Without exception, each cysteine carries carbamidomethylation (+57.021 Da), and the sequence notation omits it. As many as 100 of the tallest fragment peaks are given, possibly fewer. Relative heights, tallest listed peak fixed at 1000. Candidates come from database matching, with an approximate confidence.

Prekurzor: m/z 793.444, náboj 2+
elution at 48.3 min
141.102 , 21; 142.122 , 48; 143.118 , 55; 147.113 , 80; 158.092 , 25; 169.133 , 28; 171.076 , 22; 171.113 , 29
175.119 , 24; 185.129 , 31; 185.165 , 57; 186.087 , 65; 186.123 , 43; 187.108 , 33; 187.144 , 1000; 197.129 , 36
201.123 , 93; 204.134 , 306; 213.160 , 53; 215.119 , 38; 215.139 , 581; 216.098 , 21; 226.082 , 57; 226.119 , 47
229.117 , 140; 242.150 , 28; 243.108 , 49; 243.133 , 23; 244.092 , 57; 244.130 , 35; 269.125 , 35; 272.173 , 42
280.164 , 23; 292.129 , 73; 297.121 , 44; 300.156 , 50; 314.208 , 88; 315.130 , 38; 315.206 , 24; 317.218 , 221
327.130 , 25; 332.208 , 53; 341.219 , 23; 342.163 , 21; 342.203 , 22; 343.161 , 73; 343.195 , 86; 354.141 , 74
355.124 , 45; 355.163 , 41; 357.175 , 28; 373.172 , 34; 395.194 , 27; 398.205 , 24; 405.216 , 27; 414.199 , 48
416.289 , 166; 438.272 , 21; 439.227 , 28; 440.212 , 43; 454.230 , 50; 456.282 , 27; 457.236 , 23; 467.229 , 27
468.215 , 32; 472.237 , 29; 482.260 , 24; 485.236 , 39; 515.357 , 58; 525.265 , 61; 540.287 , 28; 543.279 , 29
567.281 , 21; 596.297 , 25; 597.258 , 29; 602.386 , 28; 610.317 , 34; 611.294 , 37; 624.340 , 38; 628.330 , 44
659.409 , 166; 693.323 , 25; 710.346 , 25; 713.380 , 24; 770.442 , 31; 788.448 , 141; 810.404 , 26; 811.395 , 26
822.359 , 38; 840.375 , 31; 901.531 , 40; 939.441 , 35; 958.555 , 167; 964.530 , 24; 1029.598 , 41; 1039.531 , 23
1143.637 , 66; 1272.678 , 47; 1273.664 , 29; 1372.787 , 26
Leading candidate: TIVENAGLEGSVVIGK
Estimated confidence: confident
Not ruled out: n/a
Chemical formula: C69H120N18O24
Calculated monoisotopic mass: 1584.8723 Da
Bonds covered: 14 of 15
Protein: Heat shock protein 60 (MMYC01_201385, A0A175WCI9)
Residues: 481-496
Neutral mass: 1584.873 Da
Labelled peaks: 147.113: y(1) +K, 204.134: y(2) +G, 317.218: y(3) +I, 416.289: y(4) +V, 515.357: y(5) +V, 602.386: y(6) +S, 659.409: y(7) +G, 788.448: y(8) +E, 901.531: y(9) +L, 958.555: y(10) +G, 1029.598: y(11) +A, 1143.637: y(12) +N, 1272.678: y(13) +E, 215.139: b(2) +TI, 314.208: b(3) +V, 628.330: b(6) +ENA, 186.123: y(2)-H2O, 187.108: y(2)-NH3, 770.442: y(8)-H2O, 197.129: b(2)-H2O, 610.317: b(6)-H2O, 187.144: a(2), 143.118: internal-GL-CO, 158.092: internal-NA-CO, 171.113: internal-GL, 185.165: internal-IV-CO, 186.087: internal-NA, 201.123: internal-VE-CO, 213.160: internal-IV, 216.098: internal-EN-CO, 226.082: internal-EN-H2O, 226.119: internal-GSV-H2O, 229.117: internal-VE, 242.150: internal-AGL, 243.108: internal-NAG, 243.133: internal-LE, 244.092: internal-EN, 244.130: internal-GSV, 297.121: internal-ENA-H2O, 300.156: internal-GLE, 315.130: internal-ENA, 342.203: internal-IVE, 343.161: internal-VEN, 343.195: internal-GSVV, 357.175: internal-GLEG, 373.172: internal-EGSV, 414.199: internal-VENA

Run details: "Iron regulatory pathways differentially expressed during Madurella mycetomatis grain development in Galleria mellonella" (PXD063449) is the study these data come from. The sample was taken from Madurella mycetomatis. Experimental condition: strain: MM55; material: mycelia; treatment: iron limitation; time: 7 days; medium: iron-deplete yeast nitrogen base with glucose and glutamine, pH 6.5; extract: SDS lysate, FASP tryptic digest. Protease: trypsin. Mass spectrometer Q Exactive, fragmentation HCD.